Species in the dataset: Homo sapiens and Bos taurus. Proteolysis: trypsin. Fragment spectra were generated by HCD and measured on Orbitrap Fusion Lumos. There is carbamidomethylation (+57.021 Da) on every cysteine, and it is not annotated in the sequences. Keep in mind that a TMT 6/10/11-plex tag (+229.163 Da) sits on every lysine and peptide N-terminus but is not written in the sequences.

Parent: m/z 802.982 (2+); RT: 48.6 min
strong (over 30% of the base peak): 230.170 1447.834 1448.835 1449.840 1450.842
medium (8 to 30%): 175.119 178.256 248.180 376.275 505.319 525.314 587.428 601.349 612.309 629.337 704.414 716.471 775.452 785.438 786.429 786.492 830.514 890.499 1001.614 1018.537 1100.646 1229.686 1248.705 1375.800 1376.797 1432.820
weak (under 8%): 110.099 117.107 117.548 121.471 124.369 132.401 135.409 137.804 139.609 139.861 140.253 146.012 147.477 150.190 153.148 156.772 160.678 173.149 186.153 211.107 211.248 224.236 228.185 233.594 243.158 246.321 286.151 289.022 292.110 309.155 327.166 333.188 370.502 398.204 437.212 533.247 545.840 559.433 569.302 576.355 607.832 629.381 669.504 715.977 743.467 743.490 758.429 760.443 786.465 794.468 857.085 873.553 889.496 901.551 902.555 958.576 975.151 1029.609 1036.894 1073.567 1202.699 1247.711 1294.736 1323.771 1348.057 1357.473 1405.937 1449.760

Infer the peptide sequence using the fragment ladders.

Converting the precursor at m/z 802.982 (2+) to neutral mass gives 1603.949 Da.

y series from the C-terminal end, starting value H2O + H+ (19.018):
y1 376.275: +357.257 = K(+229.16)
y2 505.319: +129.044 = E
y3 576.355: +71.036 = A
y ion 704.414: +128.059 = a gap that may be Q, or A + G (this step gives no order)
y ion 775.452: +71.038 = A
y ion 889.496: +114.044 = N
y ion 1018.537: +129.041 = E
Interval from the last y ion to the full peptide (MH+): 586.42 = K(+229.16) with the terminal +229.16

The b series goes from the N-terminus, and its starting value is a proton (1.007):
b1 587.428: +586.421 = K(+229.16) with the terminal +229.16
b2 716.471: +129.043 = E
b3 830.514: +114.043 = N
b4 901.551: +71.037 = A
b5 958.576: +57.025 = G
b6 1029.609: +71.033 = A
b7 1100.646: +71.037 = A
b8 1229.686: +129.040 = E
How far from the last b ion to MH+ minus water? 357.26 = K(+229.16)

The matched peptide reads KENAGAAEK and has a calculated mass of 1603.950 Da.

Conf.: 99%
Fragment matches: tag ion = 230.170, y1 = 376.275, y2 = 505.319, a1 = 559.433, y3 = 576.355, b1 = 587.428, y4-H2O = 629.381, y5 = 704.414, b2 = 716.471, y6-NH3 = 758.429, y6 = 775.452, prec-NH3 2+ = 794.468, b3 = 830.514, a4 = 873.553, y7 = 889.496, b4 = 901.551, b4 iso1 = 902.555, b5 = 958.576, a6 = 1001.614, y8 = 1018.537, b6 = 1029.609, b7 = 1100.646, b8 = 1229.686